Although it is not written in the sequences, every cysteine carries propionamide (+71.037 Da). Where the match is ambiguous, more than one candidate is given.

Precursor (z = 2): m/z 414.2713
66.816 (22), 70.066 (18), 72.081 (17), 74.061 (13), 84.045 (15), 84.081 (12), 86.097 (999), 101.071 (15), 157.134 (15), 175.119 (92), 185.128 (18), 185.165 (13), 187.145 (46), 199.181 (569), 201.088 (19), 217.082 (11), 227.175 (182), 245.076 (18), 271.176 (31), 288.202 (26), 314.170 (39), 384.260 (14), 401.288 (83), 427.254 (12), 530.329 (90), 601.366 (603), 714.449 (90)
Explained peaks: 175.119 y1 +R, 288.202 y2 +L, 401.288 y3 +I, 530.329 y4 +E, 601.366 y5 +A, 714.449 y6 +L, 227.175 b2 +LL, 427.254 b4 +AE, 271.176 y2-NH3, 384.260 y3-NH3, 199.181 a2, 157.134 int. LA-CO, 185.128 int. LA, 201.088 int. AE, 314.170 int. LAE, 84.045 imm(E-H2O), 86.097 imm(L/I)
Leading candidate: LLAEILR
Conf.: 0.90
Close rivals: nothing close
Modifications: none
Formula: C38H70N10O10
Theoretical neutral mass: 826.5276 Da
Error: +0.5 ppm
Explained intensity: 94%

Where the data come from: Sample from Bos taurus. Enzyme: trypsin. The spectra were recorded on Q Exactive HF.